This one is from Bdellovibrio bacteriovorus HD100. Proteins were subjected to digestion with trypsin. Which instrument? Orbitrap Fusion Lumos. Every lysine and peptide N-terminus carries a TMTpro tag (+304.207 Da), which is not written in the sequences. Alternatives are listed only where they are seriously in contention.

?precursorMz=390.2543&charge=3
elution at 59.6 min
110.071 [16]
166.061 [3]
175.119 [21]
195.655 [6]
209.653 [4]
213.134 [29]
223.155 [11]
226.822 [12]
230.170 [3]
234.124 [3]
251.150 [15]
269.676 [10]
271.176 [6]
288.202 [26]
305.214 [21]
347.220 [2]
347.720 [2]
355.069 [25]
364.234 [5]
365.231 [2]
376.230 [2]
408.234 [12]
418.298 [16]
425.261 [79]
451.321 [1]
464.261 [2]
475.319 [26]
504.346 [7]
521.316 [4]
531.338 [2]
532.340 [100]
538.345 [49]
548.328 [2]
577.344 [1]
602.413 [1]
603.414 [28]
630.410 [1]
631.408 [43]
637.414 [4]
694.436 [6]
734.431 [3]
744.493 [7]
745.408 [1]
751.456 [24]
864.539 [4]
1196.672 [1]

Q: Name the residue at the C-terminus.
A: Arginine [R].

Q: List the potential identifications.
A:
1. LGGVIHIR [99%]

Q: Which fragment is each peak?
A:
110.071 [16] imm. H
166.061 [3] none
175.119 [21] y1
195.655 [6] none
209.653 [4] none
213.134 [29] y3++
223.155 [11] internal IH-CO
226.822 [12] none
230.170 [3] none
234.124 [3] none
251.150 [15] internal IH
269.676 [10] y4++
271.176 [6] y2-NH3
288.202 [26] y2
305.214 [21] cleaved tag
347.220 [2] none
347.720 [2] y6++
355.069 [25] none
364.234 [5] internal IHI
365.231 [2] none
376.230 [2] y7++
408.234 [12] y3-NH3
418.298 [16] b1
425.261 [79] y3
451.321 [1] none
464.261 [2] none
475.319 [26] b2
504.346 [7] a3
521.316 [4] y4-NH3
531.338 [2] none
532.340 [100] b3
538.345 [49] y4
548.328 [2] none
577.344 [1] none
602.413 [1] none
603.414 [28] a4
630.410 [1] none
631.408 [43] b4
637.414 [4] y5
694.436 [6] y6
734.431 [3] y7-NH3
744.493 [7] b5
745.408 [1] none
751.456 [24] y7
864.539 [4] none
1196.672 [1] none

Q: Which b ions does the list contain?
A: b1, b2, b3, b4 and b5.

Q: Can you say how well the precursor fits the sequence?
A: The error is -0.2 ppm, given a calculated m/z of 390.2544.

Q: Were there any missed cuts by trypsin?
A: Missed cleavages: none.